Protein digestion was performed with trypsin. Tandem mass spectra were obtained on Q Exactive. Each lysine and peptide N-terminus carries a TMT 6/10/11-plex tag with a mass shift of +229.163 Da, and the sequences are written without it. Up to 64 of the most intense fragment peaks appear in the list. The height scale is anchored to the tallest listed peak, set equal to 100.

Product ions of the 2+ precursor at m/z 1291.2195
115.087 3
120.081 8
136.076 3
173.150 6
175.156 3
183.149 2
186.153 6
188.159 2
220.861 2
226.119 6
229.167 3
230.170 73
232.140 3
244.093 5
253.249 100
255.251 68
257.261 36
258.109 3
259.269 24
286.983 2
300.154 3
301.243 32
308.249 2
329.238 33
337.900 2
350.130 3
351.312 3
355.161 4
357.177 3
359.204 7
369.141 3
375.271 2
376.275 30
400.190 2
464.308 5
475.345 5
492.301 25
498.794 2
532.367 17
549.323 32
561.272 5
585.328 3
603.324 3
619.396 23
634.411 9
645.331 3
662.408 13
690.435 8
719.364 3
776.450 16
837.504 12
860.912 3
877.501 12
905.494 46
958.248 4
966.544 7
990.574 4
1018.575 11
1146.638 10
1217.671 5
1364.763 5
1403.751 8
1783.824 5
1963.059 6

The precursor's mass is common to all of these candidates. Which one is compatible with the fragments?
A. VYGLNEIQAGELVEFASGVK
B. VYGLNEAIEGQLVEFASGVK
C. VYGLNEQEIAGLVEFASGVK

Answer: A (VYGLNEIQAGELVEFASGVK). Counting the matched b and y ions gives 18 for A, 15 for B and 15 for C.

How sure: 0.99
Fragment ions: 376.28 y1 | 475.35 y2 | 532.37 y3 | 619.40 y4 | 690.44 y5 | 837.50 y6 | 966.54 y7 | 1364.76 y11 | 329.24 b1 | 492.30 b2 | 549.32 b3 | 662.41 b4 | 776.45 b5 | 905.49 b6 | 1018.58 b7 | 1146.64 b8 | 1217.67 b9 | 1403.75 b11 | 301.24 a1 | 464.31 a2 | 634.41 a4 | 877.50 a6 | 244.09 int(NE) | 258.11 int(AGE) | 300.15 int(GEL) | 357.18 int(LNE) | 120.08 Imm-F | 136.08 Imm-Y | 230.17 cleaved tag